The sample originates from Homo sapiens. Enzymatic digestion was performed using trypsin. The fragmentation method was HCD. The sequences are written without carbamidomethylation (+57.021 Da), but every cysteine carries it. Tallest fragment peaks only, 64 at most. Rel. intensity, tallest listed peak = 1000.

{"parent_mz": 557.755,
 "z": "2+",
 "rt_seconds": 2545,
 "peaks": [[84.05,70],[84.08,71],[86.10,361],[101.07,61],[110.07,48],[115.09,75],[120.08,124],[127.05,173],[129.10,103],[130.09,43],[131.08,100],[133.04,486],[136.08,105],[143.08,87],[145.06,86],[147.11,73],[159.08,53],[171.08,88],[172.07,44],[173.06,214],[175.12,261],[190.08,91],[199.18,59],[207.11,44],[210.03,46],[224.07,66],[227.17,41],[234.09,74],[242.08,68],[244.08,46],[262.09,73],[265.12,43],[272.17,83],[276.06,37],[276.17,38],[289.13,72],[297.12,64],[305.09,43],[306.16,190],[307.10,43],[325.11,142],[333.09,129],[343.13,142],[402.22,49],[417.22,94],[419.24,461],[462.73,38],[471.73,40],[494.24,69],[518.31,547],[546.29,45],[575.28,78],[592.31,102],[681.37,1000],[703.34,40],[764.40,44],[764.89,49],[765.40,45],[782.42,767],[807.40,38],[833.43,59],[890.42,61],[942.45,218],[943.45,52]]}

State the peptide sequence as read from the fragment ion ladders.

Precursor neutral mass is 1113.495 Da (m/z 557.755, charge state 2+).

y series read C-terminus first; origin at water plus a proton (19.018):
y1 175.12: +156.10 = R
y2 306.16: +131.04 = M
y3 419.24: +113.08 = L/I
y4 518.31: +99.07 = V
y5 681.37: +163.06 = Y
y6 782.42: +101.05 = T
y7 942.45: +160.03 = C(+57.02)
Beyond the last y ion, up to the whole peptide (MH+): 172.05 = possibly D + G (order not shown)

b series, N-terminal residue first, counted from a proton (1.007):
b2 173.06: +172.05 = possibly D + G (order not shown)
b3 333.09: +160.03 = C(+57.02)

Reading, N- to C-terminus: <gap 172.05>CTYVLMR (unresolved stretches are given as masses). L is written for L/I.

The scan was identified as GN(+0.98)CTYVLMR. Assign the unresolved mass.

- GN(+0.98): calculated 172.048, observed 172.05
Whole peptide: calculated 1113.495 Da, measured 1113.495.

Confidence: 0.99
Peaks accounted for:
m/z 175.12: y1 +R
m/z 306.16: y2 +M
m/z 419.24: y3 +L
m/z 518.31: y4 +V
m/z 681.37: y5 +Y
m/z 782.42: y6 +T
m/z 942.45: y7 +C
m/z 471.73: y7++
m/z 173.06: b2 +GN(+0.98)
m/z 333.09: b3 +C
m/z 289.13: y2-NH3
m/z 402.22: y3-NH3
m/z 765.40: y6-NH3
m/z 462.73: y7-H2O++
m/z 145.06: a2
m/z 305.09: a3
m/z 234.09: int CT-CO
m/z 244.08: int CT-H2O
m/z 262.09: int CT
m/z 265.12: int TY
m/z 276.06: int N(+0.98)C
m/z 86.10: L/I immonium
m/z 133.04: C(cam) immonium
m/z 136.08: Y immonium